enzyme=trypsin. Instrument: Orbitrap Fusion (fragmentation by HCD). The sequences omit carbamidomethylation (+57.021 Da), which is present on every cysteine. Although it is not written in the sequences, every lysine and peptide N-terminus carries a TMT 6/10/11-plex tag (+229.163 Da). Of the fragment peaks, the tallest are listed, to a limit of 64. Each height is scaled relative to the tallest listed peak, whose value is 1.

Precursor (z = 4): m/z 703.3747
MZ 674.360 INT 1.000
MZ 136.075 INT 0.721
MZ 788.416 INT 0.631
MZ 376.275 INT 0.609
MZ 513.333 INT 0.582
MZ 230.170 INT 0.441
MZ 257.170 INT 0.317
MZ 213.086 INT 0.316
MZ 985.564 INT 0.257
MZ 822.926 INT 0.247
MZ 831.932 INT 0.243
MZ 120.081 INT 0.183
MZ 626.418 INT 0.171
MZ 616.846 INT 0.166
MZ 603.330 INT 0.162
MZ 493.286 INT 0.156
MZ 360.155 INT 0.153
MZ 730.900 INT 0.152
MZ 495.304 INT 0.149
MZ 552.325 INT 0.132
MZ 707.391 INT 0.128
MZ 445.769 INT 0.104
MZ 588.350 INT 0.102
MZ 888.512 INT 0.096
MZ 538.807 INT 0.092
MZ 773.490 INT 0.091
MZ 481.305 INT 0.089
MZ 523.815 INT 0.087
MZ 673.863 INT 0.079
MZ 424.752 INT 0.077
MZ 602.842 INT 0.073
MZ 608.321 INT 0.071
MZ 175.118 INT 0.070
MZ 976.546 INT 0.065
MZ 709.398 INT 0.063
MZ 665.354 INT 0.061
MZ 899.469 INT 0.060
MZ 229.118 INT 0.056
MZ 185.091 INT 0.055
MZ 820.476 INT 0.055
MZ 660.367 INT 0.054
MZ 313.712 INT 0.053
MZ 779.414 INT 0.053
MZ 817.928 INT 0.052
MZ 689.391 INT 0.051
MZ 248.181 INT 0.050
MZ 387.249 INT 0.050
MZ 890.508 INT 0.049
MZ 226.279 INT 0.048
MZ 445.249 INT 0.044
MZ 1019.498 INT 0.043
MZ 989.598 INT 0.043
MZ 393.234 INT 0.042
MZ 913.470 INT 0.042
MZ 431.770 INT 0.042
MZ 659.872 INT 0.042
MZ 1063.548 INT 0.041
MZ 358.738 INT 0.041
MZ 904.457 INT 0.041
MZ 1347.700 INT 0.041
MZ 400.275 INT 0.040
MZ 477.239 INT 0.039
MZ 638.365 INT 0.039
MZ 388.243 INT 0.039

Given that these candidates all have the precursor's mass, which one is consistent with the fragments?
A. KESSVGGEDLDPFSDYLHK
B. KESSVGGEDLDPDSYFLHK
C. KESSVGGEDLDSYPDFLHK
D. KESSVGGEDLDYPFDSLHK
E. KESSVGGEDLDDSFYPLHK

Choice C (KESSVGGEDLDSYPDFLHK). Per candidate, the matched b and y ions number 16 for A, 19 for B, 24 for C, 16 for D and 16 for E.

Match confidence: 0.99
Ions assigned:
m/z 120.081: imm(F)
m/z 136.075: imm(Y)
m/z 185.091: int PD-28
m/z 213.086: int PD
m/z 229.118: int DL
m/z 230.170: intact tag
m/z 257.170: y2(2+)
m/z 313.712: y3(2+)
m/z 358.738: b2(2+)
m/z 360.155: int PDF
m/z 376.275: y1
m/z 387.249: y4(2+)
m/z 445.769: b4(2+)
m/z 493.286: y6(2+)
m/z 495.304: b5(2+)
m/z 513.333: y2
m/z 523.815: b6(2+)
m/z 552.325: b7(2+)
m/z 616.846: b8(2+)
m/z 626.418: y3
m/z 665.354: b9-18(2+)
m/z 674.360: b9(2+)
m/z 730.900: b10(2+)
m/z 773.490: y4
m/z 779.414: b11-18(2+)
m/z 788.416: b11(2+)
m/z 822.926: b12-18(2+)
m/z 831.932: b12(2+)
m/z 888.512: y5
m/z 904.457: b13-18(2+)
m/z 913.470: b13(2+)
m/z 985.564: y6
m/z 989.598: b5
m/z 1019.498: b15(2+)
m/z 1347.700: b9